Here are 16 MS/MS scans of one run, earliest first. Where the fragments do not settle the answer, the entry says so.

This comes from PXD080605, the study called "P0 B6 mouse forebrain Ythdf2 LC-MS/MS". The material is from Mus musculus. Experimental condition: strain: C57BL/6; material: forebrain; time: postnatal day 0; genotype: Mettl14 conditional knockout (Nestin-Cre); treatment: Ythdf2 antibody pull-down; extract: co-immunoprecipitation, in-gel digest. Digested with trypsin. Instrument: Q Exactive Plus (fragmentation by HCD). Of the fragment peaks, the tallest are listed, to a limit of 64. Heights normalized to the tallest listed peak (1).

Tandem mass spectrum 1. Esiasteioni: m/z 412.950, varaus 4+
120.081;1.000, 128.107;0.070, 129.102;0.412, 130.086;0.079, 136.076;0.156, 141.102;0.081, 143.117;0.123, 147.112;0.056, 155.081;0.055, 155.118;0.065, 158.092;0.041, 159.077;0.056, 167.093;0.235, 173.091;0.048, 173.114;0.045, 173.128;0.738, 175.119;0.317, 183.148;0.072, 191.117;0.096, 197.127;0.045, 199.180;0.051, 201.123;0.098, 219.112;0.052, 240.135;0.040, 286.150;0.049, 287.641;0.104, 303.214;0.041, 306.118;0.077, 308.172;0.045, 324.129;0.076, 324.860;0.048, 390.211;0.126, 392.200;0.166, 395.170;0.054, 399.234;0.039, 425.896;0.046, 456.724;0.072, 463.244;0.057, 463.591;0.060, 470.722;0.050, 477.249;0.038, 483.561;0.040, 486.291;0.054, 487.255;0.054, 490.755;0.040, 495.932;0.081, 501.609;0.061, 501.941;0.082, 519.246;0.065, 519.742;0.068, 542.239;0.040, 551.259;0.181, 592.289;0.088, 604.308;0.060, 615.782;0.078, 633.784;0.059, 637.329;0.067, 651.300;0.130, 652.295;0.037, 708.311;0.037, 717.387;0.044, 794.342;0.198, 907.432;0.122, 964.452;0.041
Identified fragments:
ion	m/z
y1 +R	175.119
y2 +K	303.214
y3 +C[Carbamidomethyl]	463.244
y4 +E	592.289
y6 +SD	794.342
y7 +I	907.432
y8^2 +H[Carbamidomethyl]	551.259
y9^2 +E	615.782
y10^2 +A	651.300
y11^3 +F	483.561
b2 +TV	201.123
y1-NH3	158.092
y4-H2O^2	287.641
a2	173.128
int(FA-CO)	191.117
int(FA)	219.112
int(EH[Carbamidomethyl]-H2O)	306.118
int(H[Carbamidomethyl]I)	308.172
int(EH[Carbamidomethyl])	324.129
int(AEH[Carbamidomethyl])	395.170
int(FAEH[Carbamidomethyl])	542.239
imm F	120.081
Rank 1: TVFAEH[Carbamidomethyl]ISDEC[Carbamidomethyl]KR - 70%

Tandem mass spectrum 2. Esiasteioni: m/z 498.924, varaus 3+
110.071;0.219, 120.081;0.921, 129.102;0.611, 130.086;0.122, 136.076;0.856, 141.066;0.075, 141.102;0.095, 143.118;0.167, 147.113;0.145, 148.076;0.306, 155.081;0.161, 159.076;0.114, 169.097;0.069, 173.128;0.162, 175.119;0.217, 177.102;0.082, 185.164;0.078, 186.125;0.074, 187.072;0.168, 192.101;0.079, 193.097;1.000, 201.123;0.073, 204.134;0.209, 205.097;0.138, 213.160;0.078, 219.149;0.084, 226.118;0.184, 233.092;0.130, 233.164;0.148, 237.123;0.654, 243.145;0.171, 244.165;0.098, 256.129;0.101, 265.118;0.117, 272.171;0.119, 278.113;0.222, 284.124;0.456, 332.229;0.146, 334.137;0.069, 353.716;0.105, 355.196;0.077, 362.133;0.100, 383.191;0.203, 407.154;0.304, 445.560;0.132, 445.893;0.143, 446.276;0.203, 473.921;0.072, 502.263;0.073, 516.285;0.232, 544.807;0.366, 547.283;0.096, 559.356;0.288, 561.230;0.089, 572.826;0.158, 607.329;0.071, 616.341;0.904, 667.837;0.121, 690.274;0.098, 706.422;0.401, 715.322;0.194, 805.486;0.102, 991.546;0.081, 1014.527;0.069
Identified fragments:
ion	m/z
y1 +K	147.113
y2 +G	204.134
y3 +K	332.229
y4 +N	446.276
y5 +I	559.356
y6 +F	706.422
y6^2	353.716
y7 +V	805.486
y9 +GE	991.546
y10^2 +P	544.807
b2 +[Carbamidomethyl]-YG	278.113
b3 +E	407.154
b5 +PG	561.230
b6 +E	690.274
y1-H2O	129.102
y1-NH3	130.086
y2-H2O	186.125
a1	193.097
int(PG)	155.081
int(GE-CO)	159.076
int(GE)	187.072
int(NK)	243.145
int(GEP)	284.124
int(PGEV)	383.191
imm F	120.081
imm Y	136.076
Rank 1: [Carbamidomethyl]-YGEPGEVFINKGK - 70%

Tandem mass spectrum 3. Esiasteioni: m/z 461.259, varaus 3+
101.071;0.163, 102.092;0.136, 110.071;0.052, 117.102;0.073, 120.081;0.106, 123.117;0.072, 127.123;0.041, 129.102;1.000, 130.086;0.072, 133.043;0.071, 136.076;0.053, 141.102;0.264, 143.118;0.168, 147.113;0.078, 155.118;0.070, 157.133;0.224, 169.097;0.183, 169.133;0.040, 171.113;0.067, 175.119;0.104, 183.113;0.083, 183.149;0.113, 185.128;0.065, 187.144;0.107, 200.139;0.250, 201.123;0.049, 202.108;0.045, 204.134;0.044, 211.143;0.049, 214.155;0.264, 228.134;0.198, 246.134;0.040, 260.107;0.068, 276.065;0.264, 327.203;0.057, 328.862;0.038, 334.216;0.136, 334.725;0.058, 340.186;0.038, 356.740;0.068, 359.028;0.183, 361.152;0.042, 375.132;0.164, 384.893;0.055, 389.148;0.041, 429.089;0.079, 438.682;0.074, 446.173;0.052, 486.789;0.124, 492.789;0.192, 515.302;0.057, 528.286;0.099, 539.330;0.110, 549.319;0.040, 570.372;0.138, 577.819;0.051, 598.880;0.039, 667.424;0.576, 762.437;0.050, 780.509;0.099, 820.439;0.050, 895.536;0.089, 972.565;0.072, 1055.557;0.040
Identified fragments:
ion	m/z
y1 +K	147.113
y5	570.372
y6 +P	667.424
y6^2	334.216
y7 +I	780.509
y8 +D	895.536
y9 +C[Carbamidomethyl]	1055.557
y9^2	528.286
y10^2 +V	577.819
b2 +[Carbamidomethyl]-VA	228.134
b3 +V	327.203
y1-NH3	130.086
a1	129.102
a2	200.139
int(VC[Carbamidomethyl]D)	375.132
int(C[Carbamidomethyl]DI)	389.148
int(AVC[Carbamidomethyl]D)	446.173
imm C(cam)	133.043
Rank 1: [Carbamidomethyl]-VAVC[Carbamidomethyl]DIPPRGLK - 65%

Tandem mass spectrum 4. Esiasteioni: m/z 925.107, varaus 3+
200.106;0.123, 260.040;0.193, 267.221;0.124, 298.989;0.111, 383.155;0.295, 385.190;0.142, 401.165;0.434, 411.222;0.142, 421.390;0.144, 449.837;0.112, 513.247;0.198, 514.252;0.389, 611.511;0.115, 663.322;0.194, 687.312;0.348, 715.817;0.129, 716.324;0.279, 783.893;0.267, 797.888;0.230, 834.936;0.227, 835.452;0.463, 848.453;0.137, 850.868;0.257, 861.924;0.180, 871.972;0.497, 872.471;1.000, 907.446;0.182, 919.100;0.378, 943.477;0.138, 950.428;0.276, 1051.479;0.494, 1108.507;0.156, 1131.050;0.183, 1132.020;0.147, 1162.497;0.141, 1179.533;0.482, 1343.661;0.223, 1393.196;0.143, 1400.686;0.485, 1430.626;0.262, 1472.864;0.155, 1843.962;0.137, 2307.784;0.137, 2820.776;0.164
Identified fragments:
ion	m/z
y6	663.322
y9 +SAE	950.428
y10 +T	1051.479
y11 +Q	1179.533
y12^2 +H[Carbamidomethyl]	687.312
y13 +G	1430.626
y13^2	715.817
y21^2	1131.050
b3 +NNR	385.190
b4 +Q	513.247
b8	943.477
b12	1343.661
b13 +G	1400.686
b14^2 +H[Carbamidomethyl]	797.888
b15^2 +Q	861.924
y11-NH3	1162.497
precursor-H2O^3	919.100
Rank 1: NNRQPYAVSELAGH[Carbamidomethyl]QTSAESWGTGR - 40%

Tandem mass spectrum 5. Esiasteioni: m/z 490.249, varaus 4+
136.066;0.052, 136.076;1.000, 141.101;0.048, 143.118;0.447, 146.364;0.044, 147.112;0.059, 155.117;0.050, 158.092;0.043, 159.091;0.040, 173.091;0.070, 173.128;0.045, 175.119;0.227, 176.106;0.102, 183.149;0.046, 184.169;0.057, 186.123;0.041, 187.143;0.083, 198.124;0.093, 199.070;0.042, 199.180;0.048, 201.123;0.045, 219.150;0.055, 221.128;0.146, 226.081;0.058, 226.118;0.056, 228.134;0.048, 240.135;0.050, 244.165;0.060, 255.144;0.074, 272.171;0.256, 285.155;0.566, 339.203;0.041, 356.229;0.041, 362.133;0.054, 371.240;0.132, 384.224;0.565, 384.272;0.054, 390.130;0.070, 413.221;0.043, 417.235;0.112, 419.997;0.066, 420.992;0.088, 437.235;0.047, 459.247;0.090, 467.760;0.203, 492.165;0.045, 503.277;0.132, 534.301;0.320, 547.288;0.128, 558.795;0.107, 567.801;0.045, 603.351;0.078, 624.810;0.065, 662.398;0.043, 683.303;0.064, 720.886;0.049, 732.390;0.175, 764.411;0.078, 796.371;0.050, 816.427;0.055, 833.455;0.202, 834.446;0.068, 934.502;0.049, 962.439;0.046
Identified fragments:
ion	m/z
y1 +R	175.119
y2 +P	272.171
y3 +V	371.240
y3^2	186.123
y4 +Y	534.301
y5 +K	662.398
y7 +GN	833.455
y7^2	417.235
y8 +T	934.502
y8^2	467.760
y9^2 +A	503.277
y10^2 +E	567.801
b2 +[Carbamidomethyl]-IN	285.155
b3 +V	384.224
b4 +Y	547.288
y1-NH3	158.092
y2-NH3	255.144
y7-NH3	816.427
y8-NH3^2	459.247
y10-H2O^2	558.795
a1	143.118
a3	356.229
int(AT)	173.091
imm Y	136.076
Rank 1: [Carbamidomethyl]-INVYYNEATGNKYVPR - 75%

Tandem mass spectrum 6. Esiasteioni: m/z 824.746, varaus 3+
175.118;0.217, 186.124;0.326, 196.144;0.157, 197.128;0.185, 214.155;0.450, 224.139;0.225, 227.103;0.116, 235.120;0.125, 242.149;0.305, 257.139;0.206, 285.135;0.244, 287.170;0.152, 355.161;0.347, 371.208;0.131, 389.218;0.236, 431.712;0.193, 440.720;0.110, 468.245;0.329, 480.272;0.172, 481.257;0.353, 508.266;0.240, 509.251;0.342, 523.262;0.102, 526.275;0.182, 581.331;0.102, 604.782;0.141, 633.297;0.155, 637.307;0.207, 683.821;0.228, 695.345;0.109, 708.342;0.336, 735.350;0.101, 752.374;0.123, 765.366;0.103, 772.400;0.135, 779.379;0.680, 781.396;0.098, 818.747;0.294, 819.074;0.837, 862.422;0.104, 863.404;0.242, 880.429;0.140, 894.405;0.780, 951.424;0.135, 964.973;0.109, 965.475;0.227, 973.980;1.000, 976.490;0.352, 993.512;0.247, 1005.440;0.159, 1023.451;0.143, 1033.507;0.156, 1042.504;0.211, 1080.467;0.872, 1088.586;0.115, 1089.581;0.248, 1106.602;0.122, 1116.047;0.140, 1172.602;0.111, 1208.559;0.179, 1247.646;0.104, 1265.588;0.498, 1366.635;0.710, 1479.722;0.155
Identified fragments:
ion	m/z
y1 +R	175.118
y4 +NYA	523.262
y5 +N	637.307
y6 +A	708.342
y7 +A	779.379
y8 +D	894.405
y9 +E[Carbamidomethyl]	1080.467
y10 +K	1208.559
y10^2	604.782
y11 +G	1265.588
y11^2	633.297
y12 +T	1366.635
y12^2	683.821
y13 +I	1479.722
y17^2	973.980
y18^2 +H	1042.504
y18^3	695.345
y19^2 +F	1116.047
y20^2 +L	1172.602
b2 +QL	242.149
b3 +F	389.218
b4 +H	526.275
b6 +PE	752.374
b7 +Q	880.429
b7^2	440.720
b8 +L	993.512
b9 +I	1106.602
y17-H2O^2	964.973
y17-NH3^2	965.475
y18-H2O^2	1033.507
b2-H2O	224.139
b3-H2O	371.208
b4-H2O	508.266
b4-NH3	509.251
b6-NH3	735.350
b7-H2O	862.422
b7-NH3	863.404
b7-H2O^2	431.712
b8-NH3	976.490
b9-H2O	1088.586
b9-NH3	1089.581
b11-NH3	1247.646
b13-NH3^2	781.396
a2	214.155
precursor-H2O^3	818.747
precursor-NH3^3	819.074
int(GK)	186.124
int(PE)	227.103
int(HP)	235.120
int(FH-CO)	257.139
int(FH)	285.135
int(TGK)	287.170
int(PEQ)	355.161
int(PEQL)	468.245
int(PEQLI)	581.331
Rank 1: QLFHPEQLITGKE[Carbamidomethyl]DAANNYAR - 30% / QLFHPEQLITGK[Carbamidomethyl]EDAANNYAR - 30% / QLFHPEQLITGKED[Carbamidomethyl]AANNYAR - 10%

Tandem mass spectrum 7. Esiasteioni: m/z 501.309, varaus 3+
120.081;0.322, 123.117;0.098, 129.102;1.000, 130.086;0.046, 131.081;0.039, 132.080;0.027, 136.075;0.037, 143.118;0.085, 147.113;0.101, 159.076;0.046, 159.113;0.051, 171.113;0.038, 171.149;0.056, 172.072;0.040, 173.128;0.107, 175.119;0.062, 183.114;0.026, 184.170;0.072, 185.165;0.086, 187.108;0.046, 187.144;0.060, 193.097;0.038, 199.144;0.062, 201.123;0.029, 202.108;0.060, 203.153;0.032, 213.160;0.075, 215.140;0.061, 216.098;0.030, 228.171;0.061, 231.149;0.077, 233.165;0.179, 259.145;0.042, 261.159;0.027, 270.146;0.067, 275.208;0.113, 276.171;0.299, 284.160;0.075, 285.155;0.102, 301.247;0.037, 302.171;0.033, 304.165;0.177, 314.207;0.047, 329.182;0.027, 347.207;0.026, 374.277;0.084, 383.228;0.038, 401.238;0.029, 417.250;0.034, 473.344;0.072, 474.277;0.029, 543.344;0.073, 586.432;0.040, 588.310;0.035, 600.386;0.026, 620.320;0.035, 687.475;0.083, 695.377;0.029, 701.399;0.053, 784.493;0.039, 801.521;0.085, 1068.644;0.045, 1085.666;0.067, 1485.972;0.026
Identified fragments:
ion	m/z
y1 +K	147.113
y2 +K	275.208
y3 +V	374.277
y4 +V	473.344
y5 +L	586.432
y6 +T	687.475
y7 +N	801.521
y10 +GNL	1085.666
y10^2	543.344
b2 +[Carbamidomethyl]-VF	304.165
b3 +I	417.250
b4 +G	474.277
b5 +N	588.310
b6 +L	701.399
y1-NH3	130.086
y7-NH3	784.493
y10-NH3	1068.644
a1	129.102
a2	276.171
int(IG-CO)	143.118
int(IG)	171.113
int(VV-CO)	171.149
int(GN)	172.072
int(LV-CO)	185.165
int(TL-CO)	187.144
int(VV)	199.144
int(LV)	213.160
int(TL)	215.140
int(NT)	216.098
int(VK)	228.171
int(FI-CO)	233.165
int(FI)	261.159
int(IGN)	285.155
int(TLV)	314.207
int(LNT)	329.182
imm F	120.081
Rank 1: [Carbamidomethyl]-VFIGNLNTLVVKK - 70%

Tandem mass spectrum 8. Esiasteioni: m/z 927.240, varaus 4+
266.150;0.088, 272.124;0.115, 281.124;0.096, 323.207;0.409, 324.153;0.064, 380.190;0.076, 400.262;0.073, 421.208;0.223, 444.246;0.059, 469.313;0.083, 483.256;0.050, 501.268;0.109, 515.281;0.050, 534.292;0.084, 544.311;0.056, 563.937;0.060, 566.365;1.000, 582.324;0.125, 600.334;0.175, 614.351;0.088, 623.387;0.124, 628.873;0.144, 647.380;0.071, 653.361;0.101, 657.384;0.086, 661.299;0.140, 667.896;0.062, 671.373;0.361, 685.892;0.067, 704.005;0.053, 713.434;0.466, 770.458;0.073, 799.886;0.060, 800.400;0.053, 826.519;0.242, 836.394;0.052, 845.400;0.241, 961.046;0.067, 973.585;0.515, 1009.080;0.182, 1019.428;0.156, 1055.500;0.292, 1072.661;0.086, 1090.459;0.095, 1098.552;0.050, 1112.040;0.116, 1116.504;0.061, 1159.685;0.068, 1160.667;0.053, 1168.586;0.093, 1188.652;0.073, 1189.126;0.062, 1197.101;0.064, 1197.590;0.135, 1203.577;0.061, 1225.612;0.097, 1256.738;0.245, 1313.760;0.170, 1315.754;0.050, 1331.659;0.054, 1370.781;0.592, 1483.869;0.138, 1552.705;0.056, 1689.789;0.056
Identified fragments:
ion	m/z
y4	469.313
y5 +P	566.365
y6 +F	713.434
y7 +I	826.519
y8 +F	973.585
y9 +V	1072.661
y10 +S	1159.685
y11 +P	1256.738
y11^2	628.873
y12 +G	1313.760
y12^2	657.384
y13 +G	1370.781
y13^2	685.892
y14 +L	1483.869
y19^2	1009.080
b2 +[Carbamidomethyl]-VD	272.124
b4 +KT	501.268
b5 +V	600.334
b6 +A	671.373
b11	1203.577
b12 +K	1331.659
b15 +PTC[Carbamidomethyl]	1689.789
b15^2	845.400
b15^3	563.937
b19^2	1055.500
b19^3	704.005
b20^2 +L	1112.040
b21^2 +L	1168.586
b22^2 +G	1197.101
b23^2 +G	1225.612
b4-H2O	483.256
b5-H2O	582.324
b6-H2O	653.361
b15-H2O^2	836.394
int(PPK)	323.207
int(PPE)	324.153
int(PPPE)	421.208
int(DKTV)	444.246
int(PPPEL)	534.292
int(PSVFI)	544.311
int(PPPELL)	647.380
int(PSTC[Carbamidomethyl]SK)	661.299
Rank 1: [Carbamidomethyl]-VDKTVAPSTC[Carbamidomethyl]SKPTC[Carbamidomethyl]PPPELLGGPSVFIFPPKPK - 40% / VD[Carbamidomethyl]KTVAPSTC[Carbamidomethyl]SKPTC[Carbamidomethyl]PPPELLGGPSVFIFPPKPK - 25%

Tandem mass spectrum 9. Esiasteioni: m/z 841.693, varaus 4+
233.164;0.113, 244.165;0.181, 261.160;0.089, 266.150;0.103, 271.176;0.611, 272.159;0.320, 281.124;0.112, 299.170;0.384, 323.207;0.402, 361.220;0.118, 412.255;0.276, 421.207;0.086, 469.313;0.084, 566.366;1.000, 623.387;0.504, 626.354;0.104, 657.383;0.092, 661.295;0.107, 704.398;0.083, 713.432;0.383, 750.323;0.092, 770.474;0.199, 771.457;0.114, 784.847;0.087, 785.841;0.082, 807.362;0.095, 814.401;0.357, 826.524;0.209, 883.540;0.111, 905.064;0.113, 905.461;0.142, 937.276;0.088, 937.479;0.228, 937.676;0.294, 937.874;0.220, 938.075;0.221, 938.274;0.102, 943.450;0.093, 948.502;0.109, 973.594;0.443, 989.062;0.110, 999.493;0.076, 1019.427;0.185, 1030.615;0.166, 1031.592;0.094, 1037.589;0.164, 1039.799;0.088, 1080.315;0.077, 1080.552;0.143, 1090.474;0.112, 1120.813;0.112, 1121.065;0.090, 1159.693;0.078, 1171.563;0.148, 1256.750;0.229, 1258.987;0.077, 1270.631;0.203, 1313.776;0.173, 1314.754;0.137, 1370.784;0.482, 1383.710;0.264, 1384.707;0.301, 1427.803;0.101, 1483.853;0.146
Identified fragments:
ion	m/z
y2 +PK	244.165
y4 +PK	469.313
y5 +P	566.366
y6 +F	713.432
y7 +I	826.524
y8 +F	973.594
y10 +SV	1159.693
y11 +P	1256.750
y12 +G	1313.776
y12^2	657.383
y13 +G	1370.784
y14 +L	1483.853
y18^2	989.062
y19^2 +P	1037.589
b3 +TVA	272.159
int(PPK)	323.207
int(PSTC[Carbamidomethyl]SK)	661.295
int(PPPE[Carbamidomethyl]LL)	704.398
Rank 1: TVAPSTC[Carbamidomethyl]SKPTC[Carbamidomethyl]PPPE[Carbamidomethyl]LLGGPSVFIFPPKPK - 35%

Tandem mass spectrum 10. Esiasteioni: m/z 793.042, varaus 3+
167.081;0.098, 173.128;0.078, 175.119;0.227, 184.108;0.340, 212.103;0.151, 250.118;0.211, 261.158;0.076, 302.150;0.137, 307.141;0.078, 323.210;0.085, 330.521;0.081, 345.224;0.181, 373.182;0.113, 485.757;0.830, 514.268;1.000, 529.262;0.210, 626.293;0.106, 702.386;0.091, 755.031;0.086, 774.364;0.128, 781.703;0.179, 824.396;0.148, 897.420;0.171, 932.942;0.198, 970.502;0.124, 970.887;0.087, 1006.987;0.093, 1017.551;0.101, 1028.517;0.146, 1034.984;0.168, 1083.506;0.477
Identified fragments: no assignments
Rank 1: unknown

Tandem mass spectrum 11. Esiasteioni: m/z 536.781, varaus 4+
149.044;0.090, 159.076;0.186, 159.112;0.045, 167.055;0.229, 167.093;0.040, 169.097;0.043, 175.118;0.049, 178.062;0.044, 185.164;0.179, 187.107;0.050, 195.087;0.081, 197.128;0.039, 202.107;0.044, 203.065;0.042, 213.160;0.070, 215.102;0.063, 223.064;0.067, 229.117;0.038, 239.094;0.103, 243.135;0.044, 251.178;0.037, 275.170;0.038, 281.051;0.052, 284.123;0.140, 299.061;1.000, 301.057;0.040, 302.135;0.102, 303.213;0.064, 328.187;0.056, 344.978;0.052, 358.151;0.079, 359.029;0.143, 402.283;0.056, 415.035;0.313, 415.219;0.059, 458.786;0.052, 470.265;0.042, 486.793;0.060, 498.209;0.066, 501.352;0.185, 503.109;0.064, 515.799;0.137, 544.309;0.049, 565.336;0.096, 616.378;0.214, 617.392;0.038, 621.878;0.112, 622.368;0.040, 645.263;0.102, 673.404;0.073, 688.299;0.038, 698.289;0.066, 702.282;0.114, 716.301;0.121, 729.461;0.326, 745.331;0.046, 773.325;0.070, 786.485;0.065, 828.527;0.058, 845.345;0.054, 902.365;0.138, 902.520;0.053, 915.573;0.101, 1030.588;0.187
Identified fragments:
ion	m/z
y2 +RK	303.213
y3 +V	402.283
y4 +V	501.352
y4^2	251.178
y5 +D	616.378
y6 +L	729.461
y7 +V	828.527
y8 +S	915.573
y9 +D	1030.588
y9^2	515.799
y10^2 +V	565.336
y11^2 +L	621.878
b2 +GH	195.087
b3 +Y	358.151
b6 +TEG	645.263
b7 +A	716.301
b8 +E[Carbamidomethyl]	902.365
b7-H2O	698.289
a2	167.093
int(VDS-H2O)	284.123
int(VDS)	302.135
int(LVD)	328.187
int(LVDS)	415.219
Rank 1: GHYTEGAE[Carbamidomethyl]LVDSVLDVVRK - 35% / GHYTE[Carbamidomethyl]GAELVDSVLDVVRK - 30%

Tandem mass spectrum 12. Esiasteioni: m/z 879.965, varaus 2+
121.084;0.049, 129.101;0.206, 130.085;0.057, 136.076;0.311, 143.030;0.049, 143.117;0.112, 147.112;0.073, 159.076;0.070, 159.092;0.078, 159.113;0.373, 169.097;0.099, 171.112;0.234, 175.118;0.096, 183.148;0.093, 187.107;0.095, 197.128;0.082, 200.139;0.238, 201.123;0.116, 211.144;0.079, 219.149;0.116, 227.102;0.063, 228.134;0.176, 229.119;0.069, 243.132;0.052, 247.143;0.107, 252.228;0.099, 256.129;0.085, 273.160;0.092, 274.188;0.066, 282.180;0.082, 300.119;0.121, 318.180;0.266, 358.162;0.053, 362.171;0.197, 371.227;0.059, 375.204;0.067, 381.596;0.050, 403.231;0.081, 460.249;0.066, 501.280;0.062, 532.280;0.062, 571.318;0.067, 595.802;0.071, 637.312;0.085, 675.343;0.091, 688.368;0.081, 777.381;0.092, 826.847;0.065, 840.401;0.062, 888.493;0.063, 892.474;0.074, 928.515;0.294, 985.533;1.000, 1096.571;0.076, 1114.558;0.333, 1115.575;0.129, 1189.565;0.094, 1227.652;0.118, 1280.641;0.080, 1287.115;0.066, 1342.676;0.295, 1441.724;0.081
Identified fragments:
ion	m/z
y1 +R	175.118
y2 +V	274.188
y3 +E[Carbamidomethyl]	460.249
y5 +ID	688.368
y7 +TV	888.493
y8 +P	985.533
y9 +E	1114.558
y10 +L	1227.652
y11 +D	1342.676
b2 +AV	171.112
b3 +F	318.180
b5 +VD	532.280
y9-H2O	1096.571
a2	143.117
int(DLE)	358.162
int(FVD)	362.171
Rank 1: AVFVDLEPTVIDE[Carbamidomethyl]VR - 40% / AVFVDLEPTVID[Carbamidomethyl]EVR - 35%

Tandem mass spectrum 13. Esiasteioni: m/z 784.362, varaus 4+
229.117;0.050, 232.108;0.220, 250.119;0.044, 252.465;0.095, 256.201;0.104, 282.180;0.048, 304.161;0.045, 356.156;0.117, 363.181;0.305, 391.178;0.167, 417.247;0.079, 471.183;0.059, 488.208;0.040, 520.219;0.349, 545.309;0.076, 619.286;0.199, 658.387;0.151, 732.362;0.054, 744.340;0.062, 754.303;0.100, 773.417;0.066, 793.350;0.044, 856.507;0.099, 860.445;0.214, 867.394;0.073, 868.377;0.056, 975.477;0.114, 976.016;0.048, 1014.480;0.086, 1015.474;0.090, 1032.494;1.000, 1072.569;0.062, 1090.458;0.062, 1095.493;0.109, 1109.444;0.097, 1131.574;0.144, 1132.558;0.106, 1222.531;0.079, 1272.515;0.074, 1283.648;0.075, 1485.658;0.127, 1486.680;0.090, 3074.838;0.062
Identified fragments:
ion	m/z
y2 +ER	304.161
y3 +L	417.247
y4 +Q	545.309
y5 +L	658.387
y6 +D	773.417
y7 +S	860.445
y8 +D	975.477
y9 +G	1032.494
y10 +V	1131.574
b2 +[Carbamidomethyl]-FW	391.178
b3 +E	520.219
b4 +V	619.286
b5 +I	732.362
b12	1485.658
y9-H2O	1014.480
y9-NH3	1015.474
a2	363.181
int(EV)	229.117
int(PSGN)	356.156
Rank 1: [Carbamidomethyl]-FWEVISDEHGIDPSGNYVGDSDLQLER - 70%

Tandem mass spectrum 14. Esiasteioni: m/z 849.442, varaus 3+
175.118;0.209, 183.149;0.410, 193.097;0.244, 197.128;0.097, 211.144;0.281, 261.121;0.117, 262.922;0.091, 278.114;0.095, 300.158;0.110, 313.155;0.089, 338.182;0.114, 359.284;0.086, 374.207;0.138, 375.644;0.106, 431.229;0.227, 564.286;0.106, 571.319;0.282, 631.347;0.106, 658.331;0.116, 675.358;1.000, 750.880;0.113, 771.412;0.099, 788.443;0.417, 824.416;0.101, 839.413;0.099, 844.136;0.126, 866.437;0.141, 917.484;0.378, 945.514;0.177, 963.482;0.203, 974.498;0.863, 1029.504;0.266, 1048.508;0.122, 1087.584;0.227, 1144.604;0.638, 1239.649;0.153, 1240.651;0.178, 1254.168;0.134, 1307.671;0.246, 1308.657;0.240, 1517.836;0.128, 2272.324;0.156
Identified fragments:
ion	m/z
y1 +R	175.118
y6	675.358
y6^2	338.182
y7 +L	788.443
y8 +E	917.484
y9 +G	974.498
y10 +L	1087.584
y11 +G	1144.604
y12 +Y	1307.671
y14 +PL	1517.836
b2 +[Carbamidomethyl]-YG	278.114
b7	866.437
b8 +Y	1029.504
b10 +PL	1239.649
y6-NH3	658.331
y7-NH3	771.412
y11-NH3^2	564.286
a1	193.097
int(PL-CO)	183.149
int(PL)	211.144
int(PY)	261.121
int(PYL)	374.207
int(PLYG)	431.229
b10 isotope	1240.651
Rank 1: [Carbamidomethyl]-YGKSPYLYPLYGLGELPQGFAR - 65%

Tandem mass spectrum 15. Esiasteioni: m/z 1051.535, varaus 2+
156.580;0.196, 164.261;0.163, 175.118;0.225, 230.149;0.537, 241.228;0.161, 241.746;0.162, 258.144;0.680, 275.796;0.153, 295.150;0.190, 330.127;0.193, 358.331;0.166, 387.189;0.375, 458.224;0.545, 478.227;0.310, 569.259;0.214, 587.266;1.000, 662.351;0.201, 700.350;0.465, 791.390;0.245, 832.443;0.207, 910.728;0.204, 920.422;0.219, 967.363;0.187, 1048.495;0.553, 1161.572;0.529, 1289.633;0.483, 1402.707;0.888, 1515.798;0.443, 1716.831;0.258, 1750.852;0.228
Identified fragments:
ion	m/z
y1 +R	175.118
y4 +SSE	478.227
y6 +LA	662.351
y7 +E	791.390
y8 +E	920.422
y9 +Q	1048.495
y10 +L	1161.572
y11 +Q	1289.633
y12 +L	1402.707
y13 +I	1515.798
b2 +[Carbamidomethyl]-SL	258.144
b3 +E	387.189
b4 +A	458.224
b5 +E	587.266
b6 +I	700.350
b5-H2O	569.259
a2	230.149
int(EAE)	330.127
Rank 1: [Carbamidomethyl]-SLEAEILQLQEELASSER - 70%

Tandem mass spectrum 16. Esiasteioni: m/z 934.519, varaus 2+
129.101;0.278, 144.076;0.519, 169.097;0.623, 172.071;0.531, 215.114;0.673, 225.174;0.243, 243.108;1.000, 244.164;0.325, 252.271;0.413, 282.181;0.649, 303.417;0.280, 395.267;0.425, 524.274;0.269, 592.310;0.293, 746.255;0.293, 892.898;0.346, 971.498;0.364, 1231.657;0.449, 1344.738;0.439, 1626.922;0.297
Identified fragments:
ion	m/z
y2 +PK	244.164
y9	971.498
y11 +FI	1231.657
y12 +I	1344.738
b1 +[Carbamidomethyl]-N	172.071
b2 +A	243.108
b5 +PAI	524.274
y1-H2O	129.101
a1	144.076
a2	215.114
int(AP)	169.097
int(PAI)	282.181
int(PAII)	395.267
Rank 1: [Carbamidomethyl]-NAPAIIFIDELDAIAPK - 35%